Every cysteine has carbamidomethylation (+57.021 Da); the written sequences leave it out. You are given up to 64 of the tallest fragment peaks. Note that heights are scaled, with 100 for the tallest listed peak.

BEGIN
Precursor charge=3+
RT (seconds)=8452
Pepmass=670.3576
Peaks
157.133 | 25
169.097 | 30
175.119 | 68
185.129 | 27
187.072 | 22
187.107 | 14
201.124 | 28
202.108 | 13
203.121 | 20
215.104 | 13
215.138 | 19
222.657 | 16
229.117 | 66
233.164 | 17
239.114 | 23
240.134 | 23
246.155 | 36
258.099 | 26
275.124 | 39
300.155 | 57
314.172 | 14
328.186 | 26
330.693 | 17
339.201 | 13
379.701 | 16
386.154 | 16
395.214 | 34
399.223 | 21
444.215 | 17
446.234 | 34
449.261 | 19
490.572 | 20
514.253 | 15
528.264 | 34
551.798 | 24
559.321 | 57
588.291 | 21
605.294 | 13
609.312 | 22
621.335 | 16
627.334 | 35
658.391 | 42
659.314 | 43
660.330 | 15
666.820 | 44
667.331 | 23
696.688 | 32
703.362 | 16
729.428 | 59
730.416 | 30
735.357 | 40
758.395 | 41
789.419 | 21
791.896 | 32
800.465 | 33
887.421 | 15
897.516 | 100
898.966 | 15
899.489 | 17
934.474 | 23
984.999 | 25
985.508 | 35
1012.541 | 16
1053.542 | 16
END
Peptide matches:
* VEAIDVIADADPAAVLAEAR 0.99
Mods: none
Cleavages seen: 13 of 19
From protein: Phosphotransferase system, fructose-specific component IIA (Rmet_0244, Q1LRU6)
Residues: 31-50
Neutral mass: 2008.051 Da
Labelled peaks: 175.119 y1+, 246.155 y2+, 446.234 y4+, 559.321 y5+, 658.391 y6+, 729.428 y7+, 800.465 y8+, 897.516 y9+, 449.261 y9++, 1012.541 y10+, 229.117 b2+, 300.155 b3+, 528.264 b5+, 627.334 b6+, 201.124 a2+, 240.134 int PAA, 314.172 int EAI, 328.186 int IDV, 339.201 int PAAV, 399.223 int AIDV

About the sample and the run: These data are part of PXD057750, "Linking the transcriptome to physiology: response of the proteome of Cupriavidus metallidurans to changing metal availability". Sample from Cupriavidus metallidurans CH34. Experimental condition: medium: Tris-buffered mineral salt medium with sodium gluconate. Proteins were cut into peptides with trypsin. Acquisition details: instrument Orbitrap Exploris 480, fragmentation HCD.